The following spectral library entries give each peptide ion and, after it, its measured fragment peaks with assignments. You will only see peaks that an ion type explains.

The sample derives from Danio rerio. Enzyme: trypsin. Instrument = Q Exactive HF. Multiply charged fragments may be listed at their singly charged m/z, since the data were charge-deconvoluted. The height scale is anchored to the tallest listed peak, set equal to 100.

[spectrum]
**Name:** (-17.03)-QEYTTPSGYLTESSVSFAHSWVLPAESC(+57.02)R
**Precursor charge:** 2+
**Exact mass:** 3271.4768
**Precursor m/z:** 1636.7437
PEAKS
405.178; 3 PSGY internal
422.183; 5 y_3+
518.261; 2 PSGYL internal
588.233; 6 b_5-H2O+
606.244; 1 b_5+
619.310; 1 PSGYLT internal
622.261; 2 y_5+
719.315; 47 y_6+
832.399; 21 y_7+
931.466; 5 y_8+
1010.409; 3 b_9+
1117.548; 8 y_9+
1123.504; 2 b_10+
1204.579; 14 y_10+
1325.622; 1 y_24-NH3++
1341.641; 12 y_11+
1412.677; 9 y_12+
1559.730; 4 y_13+
1646.778; 12 y_14+
1745.831; 2 y_15+
1832.895; 1 y_16+
1919.913; 7 y_17+
2048.941; 5 y_18+
2068.883; 3 b_19+
2149.976; 3 y_19+
2155.913; 2 b_20+
2263.054; 2 y_20+
2441.080; 10 b_22+
2483.188; 2 y_22+
2554.178; 4 b_23+
2667.253; 18 y_24+
3272.477; 100 precursor+
Conf.: very high, 99%

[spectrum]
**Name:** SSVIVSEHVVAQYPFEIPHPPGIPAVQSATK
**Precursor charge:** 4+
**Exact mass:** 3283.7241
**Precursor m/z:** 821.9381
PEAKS
248.160; 2 y_2+
256.128; 15 b_3-H2O+
274.142; 5 b_3+
374.172; 10 PFE internal
387.225; 3 b_4+
453.209; 3 VSEH internal
487.256; 5 PFEI internal
534.296; 2 y_5+
629.342; 9 y_18+++
721.370; 16 PFEIPH internal
801.447; 14 y_8+
839.428; 6 b_8+
938.497; 11 b_9+
1037.569; 16 b_10+
1108.597; 17 b_11+
1165.660; 59 y_12+
1236.662; 29 b_12+
1399.758; 42 y_14+
1512.853; 4 y_15+
1788.965; 13 y_17+
1886.020; 100 y_18+
2049.083; 15 y_19+
2248.167; 14 y_21+
Conf.: very high, 99%

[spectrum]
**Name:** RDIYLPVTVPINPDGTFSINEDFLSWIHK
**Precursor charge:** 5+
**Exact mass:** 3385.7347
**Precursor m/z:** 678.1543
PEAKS
244.095; 1 NE internal
245.079; 2 ED internal
266.162; 4 y_2-H2O+
270.110; 3 PDG internal
280.166; 15 PVT-H2O internal
284.172; 10 y_2+
298.177; 6 PVT internal
325.188; 16 PIN internal
359.120; 2 NED internal
379.713; 4 b_6++
385.218; 4 b_3+
387.202; 1 LSW internal
397.250; 8 y_3+
479.774; 2 b_8++
520.294; 8 b_9-H2O++
531.261; 1 b_4-NH3+
537.271; 4 PINPD internal
548.285; 37 b_4+
583.337; 4 y_4+
607.381; 1 PVTVPI internal
633.375; 14 a_5+
644.830; 1 y_10++
661.368; 100 b_5+
670.371; 17 y_5+
744.871; 5 y_12++
777.381; 2 y_20+++
783.447; 7 y_6+
818.414; 4 y_13++
857.490; 11 b_7+
897.457; 2 y_15++
930.517; 13 y_7+
940.528; 28 b_8-H2O+
958.527; 11 b_8+
994.467; 4 y_17-H2O++
994.986; 3 y_17-NH3++
1003.485; 12 y_17++
1029.604; 10 a_9+
1045.554; 10 y_8+
1051.981; 2 y_18-NH3++
1057.610; 17 b_9+
1156.567; 2 y_9-H2O+
1174.586; 6 y_9+
1288.633; 27 y_10+
1488.725; 2 y_12+
Conf.: very high, 99%

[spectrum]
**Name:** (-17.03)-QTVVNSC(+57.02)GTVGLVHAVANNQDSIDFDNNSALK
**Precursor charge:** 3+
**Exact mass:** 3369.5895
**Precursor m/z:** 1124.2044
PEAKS
243.108; 5 NQ internal
260.198; 4 y_2+
294.146; 19 b_3-H2O+
312.157; 15 b_3+
331.238; 7 y_3+
383.233; 22 a_4+
411.225; 31 b_4+
418.266; 14 y_4+
525.272; 9 b_5+
532.310; 8 y_5+
594.291; 14 b_6-H2O+
612.303; 29 b_6+
629.325; 8 y_6-NH3+
646.355; 22 y_6+
761.383; 29 y_7+
830.402; 5 b_17-NH3++
891.425; 6 y_8-NH3+
908.453; 31 y_8+
1011.460; 9 b_10-H2O+
1023.476; 100 y_9+
1119.540; 6 y_10-NH3+
1136.548; 11 y_10+
1171.584; 19 y_22++
1206.584; 5 y_11-NH3+
1223.594; 49 y_11+
1338.610; 30 y_12+
1423.677; 8 y_27++
1466.692; 6 y_13+
1580.727; 5 y_14+
1605.792; 13 b_16+
1694.757; 6 y_15+
1765.781; 14 y_16+
2072.969; 5 y_19+
2325.107; 12 y_22-NH3+
2846.312; 15 y_27+
2942.373; 15 y_28-H2O+
Conf.: very high, 99%